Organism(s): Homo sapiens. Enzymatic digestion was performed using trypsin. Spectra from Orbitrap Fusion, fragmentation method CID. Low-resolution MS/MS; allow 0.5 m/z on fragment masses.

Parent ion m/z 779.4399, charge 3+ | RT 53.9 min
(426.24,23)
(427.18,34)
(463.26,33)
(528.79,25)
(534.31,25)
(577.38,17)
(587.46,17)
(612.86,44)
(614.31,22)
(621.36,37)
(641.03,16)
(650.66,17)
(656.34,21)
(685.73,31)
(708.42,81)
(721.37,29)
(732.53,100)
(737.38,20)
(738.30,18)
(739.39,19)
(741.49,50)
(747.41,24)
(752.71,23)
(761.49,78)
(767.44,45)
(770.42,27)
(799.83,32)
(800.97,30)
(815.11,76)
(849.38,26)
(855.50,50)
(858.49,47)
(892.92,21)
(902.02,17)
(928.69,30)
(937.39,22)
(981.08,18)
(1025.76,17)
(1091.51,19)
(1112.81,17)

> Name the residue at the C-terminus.
Lysine, i.e. K.

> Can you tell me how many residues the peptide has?
It contains 15 residues.

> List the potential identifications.
[+229.1629]-K[+229.1629]PEENPASK[+42.0106]FSSASK[+229.1629] - 99%

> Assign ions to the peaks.
463.26,y2+
528.79,b5++
534.31,y3+
577.38,b6++
587.46,b1+
612.86,b7++
621.36,y4+
641.03,y10++
656.34,b8++
708.42,y5+
732.53,b9-H2O++
741.49,b9++
815.11,b10++
855.50,y6+
858.49,b11++
892.92,b12-H2O++
902.02,b12++
928.69,b13-H2O++
937.39,b13++
981.08,b14++